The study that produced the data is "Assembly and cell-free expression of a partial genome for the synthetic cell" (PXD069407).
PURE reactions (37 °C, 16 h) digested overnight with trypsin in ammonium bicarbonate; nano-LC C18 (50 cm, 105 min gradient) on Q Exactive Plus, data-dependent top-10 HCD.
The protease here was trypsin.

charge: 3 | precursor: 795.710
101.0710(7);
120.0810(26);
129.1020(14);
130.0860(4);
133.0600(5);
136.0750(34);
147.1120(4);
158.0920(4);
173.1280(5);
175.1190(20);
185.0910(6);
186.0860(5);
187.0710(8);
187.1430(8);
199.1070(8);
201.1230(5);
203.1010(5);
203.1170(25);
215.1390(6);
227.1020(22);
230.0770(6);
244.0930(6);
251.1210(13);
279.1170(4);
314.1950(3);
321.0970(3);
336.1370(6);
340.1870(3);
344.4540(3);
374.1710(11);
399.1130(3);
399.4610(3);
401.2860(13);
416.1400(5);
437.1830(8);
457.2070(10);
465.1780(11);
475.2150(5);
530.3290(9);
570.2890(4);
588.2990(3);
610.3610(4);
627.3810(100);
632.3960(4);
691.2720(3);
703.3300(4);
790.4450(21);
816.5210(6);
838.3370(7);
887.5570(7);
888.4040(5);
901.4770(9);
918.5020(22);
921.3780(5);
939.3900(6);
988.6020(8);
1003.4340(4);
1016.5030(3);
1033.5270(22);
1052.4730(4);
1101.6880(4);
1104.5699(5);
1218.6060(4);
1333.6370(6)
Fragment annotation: y1 +R (175.12); y3 +IL (401.29); y4 +E (530.33); y5 +P (627.38); y5 2+ (314.20); y6 +Y (790.45); y7 +Q (918.50); y8 +D (1033.53); y9 +A (1104.57); y10 +N (1218.61); y11 +D (1333.64); b2 +FM (279.12); b3 +G (336.14); b4 +E (465.18); b6 +PE (691.27); b7 +F (838.34); b8 +T (939.39); b9 +I (1052.47); y1-NH3 (158.09); y5-NH3 (610.36); y7-NH3 (901.48); y8-NH3 (1016.50); b8-H2O (921.38); a2 (251.12); a4 (437.18); internal-NA (186.09); internal-GE (187.07); internal-TI-CO (187.14); internal-EP-CO (199.11); internal-TI (215.14); internal-EP (227.10); internal-DN (230.08); internal-DQ (244.09); internal-PEI (340.19); internal-PEF (374.17); internal-DNAD (416.14); internal-PEFT (475.22); internal-PEFTI (588.30); internal-PEFTID (703.33); immonium Q (101.07); immonium F (120.08); immonium Y (136.08)
ID: FMGEPEFTIDNADQYPEILR (confidence 99%)
Modifications: none | Formula: C107H157N25O35S | Matched intensity: 78% | Backbone bonds with an ion: 16 of 19 | Protein: Glycine--tRNA ligase beta subunit (glyS, P67031) | Protein positions: 191-210 | Precursor neutral mass: 2384.108 Da